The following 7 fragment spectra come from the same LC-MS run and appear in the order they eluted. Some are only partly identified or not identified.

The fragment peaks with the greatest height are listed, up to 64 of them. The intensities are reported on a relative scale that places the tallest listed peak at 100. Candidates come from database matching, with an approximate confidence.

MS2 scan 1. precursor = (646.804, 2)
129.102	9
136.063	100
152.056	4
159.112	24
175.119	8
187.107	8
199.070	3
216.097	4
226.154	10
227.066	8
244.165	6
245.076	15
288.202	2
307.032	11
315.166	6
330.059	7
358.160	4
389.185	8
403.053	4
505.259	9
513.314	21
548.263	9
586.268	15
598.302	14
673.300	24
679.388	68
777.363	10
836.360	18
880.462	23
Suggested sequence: SVQSNPS(ph)PQLR - 0.99
Observed mass: 1291.593 Da; Residues whose order the peaks leave open: S1-V2, S4-N5, P6-S7, P8-Q9
Peak assignments: {"159.112": "a(2)", "175.119": "y(1)", "187.107": "b(2)", "288.202": "y(2)", "315.166": "b(3)", "389.185": "y(6)^2", "513.314": "y(4)", "679.388": "y(6)-98", "777.363": "y(6)", "880.462": "y(8)-98"}

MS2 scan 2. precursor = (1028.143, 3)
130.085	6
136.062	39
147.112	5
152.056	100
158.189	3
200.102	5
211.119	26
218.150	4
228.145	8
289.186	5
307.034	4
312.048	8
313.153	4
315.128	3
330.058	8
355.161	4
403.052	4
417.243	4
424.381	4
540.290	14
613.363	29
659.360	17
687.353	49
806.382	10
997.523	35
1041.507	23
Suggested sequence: ARPSQFPEQSSSAQQNGSVSDIS(ph)PVQAAK picked at isotope +1 - 0.55; alternatively ARPSQFPEQS(ph)SSAQQN(deam)GSVSDISPVQAAK - 0.25; alternatively ARPSQFPEQSSSAQQNGSVS(ph)DISPVQAAK picked at isotope +1 - 0.05
Observed mass: 3081.407 Da (M+1 peak)
Peak assignments under the best match: {"130.085": "y(1)-17", "147.112": "y(1)", "200.102": "internal-AQ", "211.119": "b(2)-17", "218.150": "y(2)", "228.145": "b(2)", "289.186": "y(3)", "355.161": "internal-PEQ", "417.243": "y(4)", "540.290": "b(5)", "613.363": "y(6)", "659.360": "a(6)", "687.353": "b(6)", "806.382": "b(15)-18^2", "997.523": "y(10)-98", "1041.507": "b(9)"}

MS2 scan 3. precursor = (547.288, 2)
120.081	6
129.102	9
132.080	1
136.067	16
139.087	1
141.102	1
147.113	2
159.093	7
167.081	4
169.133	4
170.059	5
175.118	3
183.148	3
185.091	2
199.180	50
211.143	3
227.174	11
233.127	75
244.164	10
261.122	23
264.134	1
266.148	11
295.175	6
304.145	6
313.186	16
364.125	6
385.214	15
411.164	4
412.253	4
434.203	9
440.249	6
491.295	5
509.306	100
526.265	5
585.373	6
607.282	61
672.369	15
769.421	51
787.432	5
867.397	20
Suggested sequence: ILPYPVS(ph)PK - 0.99
Observed mass: 1092.561 Da; Residues whose order the peaks leave open: P3-Y4, P5-V6
Peak assignments: {"129.102": "y(1)-18", "147.113": "y(1)", "183.148": "internal-LP-28", "199.180": "a(2)", "211.143": "internal-LP", "227.174": "b(2)", "233.127": "internal-PY-28", "244.164": "y(2)", "261.122": "internal-PY", "304.145": "y(5)^2", "313.186": "y(3)-98", "364.125": "internal-PVS(ph)", "385.214": "y(7)-98^2", "411.164": "y(3)", "412.253": "y(4)-98", "434.203": "y(7)^2", "509.306": "y(5)-98", "607.282": "y(5)", "672.369": "y(6)-98", "769.421": "y(7)-98", "867.397": "y(7)"}

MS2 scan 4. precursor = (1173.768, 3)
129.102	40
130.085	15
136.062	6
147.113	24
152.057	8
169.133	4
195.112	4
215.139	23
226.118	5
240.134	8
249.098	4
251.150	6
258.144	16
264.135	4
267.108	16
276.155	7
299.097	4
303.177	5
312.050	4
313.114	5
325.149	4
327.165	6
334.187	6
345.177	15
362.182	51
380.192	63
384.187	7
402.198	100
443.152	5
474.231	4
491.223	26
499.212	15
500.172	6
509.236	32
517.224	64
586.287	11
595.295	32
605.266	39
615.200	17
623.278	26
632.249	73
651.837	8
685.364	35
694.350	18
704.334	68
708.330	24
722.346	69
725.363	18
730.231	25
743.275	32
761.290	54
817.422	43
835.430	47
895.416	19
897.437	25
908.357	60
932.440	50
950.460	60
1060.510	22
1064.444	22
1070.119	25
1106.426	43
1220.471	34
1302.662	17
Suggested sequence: ELHENVLDKELEENDS(ph)ENS(ph)EFEDDGS(ph)EK - 0.45
Observed mass: 3518.282 Da
Peak assignments: {"129.102": "y(1)-18", "130.085": "y(1)-17", "147.113": "y(1)", "215.139": "a(2)", "249.098": "internal-HE-18", "251.150": "internal-LH", "258.144": "y(2)-18", "267.108": "internal-HE", "276.155": "y(2)", "299.097": "y(5)-18^2", "345.177": "y(3)-98", "362.182": "b(3)-18", "380.192": "b(3)", "402.198": "y(4)-98", "443.152": "y(3)", "491.223": "b(4)-18", "500.172": "y(4)", "509.236": "b(4)", "517.224": "y(5)-98", "595.295": "b(10)-18^2", "605.266": "b(5)-18", "615.200": "y(5)", "623.278": "b(5)", "632.249": "y(6)-98", "651.837": "b(11)-18^2", "694.350": "a(6)", "704.334": "b(6)-18", "722.346": "b(6)", "725.363": "b(12)^2", "730.231": "y(6)", "761.290": "y(7)-98", "817.422": "b(7)-18", "835.430": "b(7)", "895.416": "b(15)-18^2", "908.357": "y(8)-98", "932.440": "b(8)-18", "950.460": "b(8)", "1302.662": "b(11)-18"}

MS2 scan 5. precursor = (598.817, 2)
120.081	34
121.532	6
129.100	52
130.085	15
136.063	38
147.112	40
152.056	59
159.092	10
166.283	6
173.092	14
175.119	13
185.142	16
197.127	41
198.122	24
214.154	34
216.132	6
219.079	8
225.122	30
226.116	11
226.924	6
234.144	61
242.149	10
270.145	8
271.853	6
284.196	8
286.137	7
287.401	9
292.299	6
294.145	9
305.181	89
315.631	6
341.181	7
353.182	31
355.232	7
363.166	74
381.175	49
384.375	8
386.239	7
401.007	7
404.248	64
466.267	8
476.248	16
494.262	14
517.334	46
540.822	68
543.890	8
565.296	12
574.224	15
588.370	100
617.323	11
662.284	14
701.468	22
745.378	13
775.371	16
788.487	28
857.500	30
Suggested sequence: QLS(ph)SLALVASK - 0.90; alternatively QLSS(ph)LALVASK - 0.05
The fragments leave the site open.
Observed mass: 1195.619 Da; Residues whose order the peaks leave open: Q1-L2, S4-L5
Peak assignments under the best match: {"130.085": "y(1)-17", "147.112": "y(1)", "214.154": "a(2)", "216.132": "y(2)-18", "225.122": "b(2)-17", "234.144": "y(2)", "242.149": "b(2)", "284.196": "internal-ALV", "305.181": "y(3)", "355.232": "internal-ALVA", "386.239": "y(4)-18", "404.248": "y(4)", "517.334": "y(5)", "588.370": "y(6)", "662.284": "b(6)-18", "775.371": "b(7)-18", "788.487": "y(8)", "857.500": "y(9)-98"}

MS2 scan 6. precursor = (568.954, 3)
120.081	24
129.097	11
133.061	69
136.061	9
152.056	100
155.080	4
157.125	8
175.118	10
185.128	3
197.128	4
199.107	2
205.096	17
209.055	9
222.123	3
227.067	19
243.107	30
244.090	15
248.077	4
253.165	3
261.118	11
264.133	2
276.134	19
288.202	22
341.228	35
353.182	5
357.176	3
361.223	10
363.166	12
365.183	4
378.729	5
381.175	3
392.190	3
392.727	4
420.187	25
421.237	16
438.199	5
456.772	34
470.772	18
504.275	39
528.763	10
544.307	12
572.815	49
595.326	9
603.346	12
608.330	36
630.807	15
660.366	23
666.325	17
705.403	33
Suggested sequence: ALRPPTS(ph)PGVFGALQN - 0.90; alternatively ALRPPT(ph)SPGVFGALQN - 0.05
The fragments leave the site open.
Observed mass: 1703.840 Da; Residues whose order the peaks leave open: A1-L2, P4-V10, F11-G12
Peak assignments under the best match: {"120.081": "F immonium", "133.061": "y(1)", "185.128": "b(2)", "243.107": "y(2)-18", "244.090": "y(2)-17", "261.118": "y(2)", "276.134": "internal-FGA", "341.228": "b(3)", "357.176": "y(3)-17", "528.763": "b(10)^2", "630.807": "b(12)^2", "666.325": "b(13)^2", "705.403": "b(7)-98"}

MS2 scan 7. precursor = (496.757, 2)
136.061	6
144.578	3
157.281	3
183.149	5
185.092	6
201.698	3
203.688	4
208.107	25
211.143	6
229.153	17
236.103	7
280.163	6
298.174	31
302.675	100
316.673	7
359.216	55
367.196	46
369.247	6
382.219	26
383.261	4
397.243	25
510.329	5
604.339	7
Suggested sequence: IPSIVSS(ph)PL - 0.85; alternatively IPSIVS(ph)SPL - 0.15
The fragments leave the site open.
Observed mass: 991.499 Da; Residues whose order the peaks leave open: I1-P2, I4-V5, S6-S7, P8-L9
Peak assignments under the best match: {"183.149": "a(2)", "211.143": "b(2)", "229.153": "y(2)", "280.163": "b(3)-18", "298.174": "b(3)", "510.329": "b(5)"}

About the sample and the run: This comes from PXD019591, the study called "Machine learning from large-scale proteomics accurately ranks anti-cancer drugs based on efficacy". Origin (species): Homo sapiens. Experimental condition: material: cancer cell line. Enzymatic digestion was performed using trypsin. The mass spectrometer was Q Exactive Plus.